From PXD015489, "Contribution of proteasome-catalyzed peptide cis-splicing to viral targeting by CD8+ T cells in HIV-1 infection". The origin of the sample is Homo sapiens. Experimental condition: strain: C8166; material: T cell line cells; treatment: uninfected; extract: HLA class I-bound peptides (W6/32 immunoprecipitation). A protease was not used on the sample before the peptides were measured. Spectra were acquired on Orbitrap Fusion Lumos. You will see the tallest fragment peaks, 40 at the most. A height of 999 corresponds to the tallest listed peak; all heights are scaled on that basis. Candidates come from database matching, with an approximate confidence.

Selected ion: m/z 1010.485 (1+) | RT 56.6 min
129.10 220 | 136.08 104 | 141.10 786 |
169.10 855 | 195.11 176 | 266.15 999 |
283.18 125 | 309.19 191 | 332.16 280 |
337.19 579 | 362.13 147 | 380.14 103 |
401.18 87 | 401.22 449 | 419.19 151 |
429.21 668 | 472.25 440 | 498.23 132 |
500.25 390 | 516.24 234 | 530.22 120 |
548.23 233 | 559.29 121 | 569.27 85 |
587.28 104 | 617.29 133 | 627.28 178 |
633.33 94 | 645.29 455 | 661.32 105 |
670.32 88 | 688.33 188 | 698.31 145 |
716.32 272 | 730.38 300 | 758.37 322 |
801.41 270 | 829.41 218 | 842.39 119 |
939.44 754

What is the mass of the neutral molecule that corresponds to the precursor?
It comes to 1009.478 Da, via (m/z − 1.00728) × 1.

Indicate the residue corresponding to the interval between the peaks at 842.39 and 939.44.
The spacing of 97.05 matches proline (P), whose residue mass is 97.05.

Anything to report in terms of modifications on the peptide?
None to report.

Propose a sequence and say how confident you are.
APPAYSELY 99%

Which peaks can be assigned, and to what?
ion	m/z
y(7)+	842.39
y(8)+	939.44
b(2)+	169.10
b(3)+	266.15
b(4)+	337.19
b(5)+	500.25
b(6)+	587.28
b(7)+	716.32
b(8)+	829.41
b(6)-H2O+	569.27
b(7)-H2O+	698.31
a(2)+	141.10
a(4)+	309.19
a(5)+	472.25
a(6)+	559.29
a(7)+	688.33
a(8)+	801.41
int(PP)	195.11
int(PAY)	332.16
int(YSE-H2O)	362.13
int(YSE)	380.14
int(PAYS)	419.19
int(PPAY)	429.21
int(PPAYS)	516.24
int(PAYSE)	548.23
int(PPAYSE)	645.29
int(PAYSEL)	661.32
imm. Y	136.08

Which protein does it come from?
DAZ-associated protein 2 (DAZAP2, Q15038), residues 38 to 46.

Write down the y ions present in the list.
y7 and y8.

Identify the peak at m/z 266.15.
Ion b(3)+ is the peak at m/z 266.15: the first 3 residues (APP), charge 1+.

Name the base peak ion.
You are looking at b(3)+ at m/z 266.15, which corresponds to the first 3 residues (APP), charge 1+.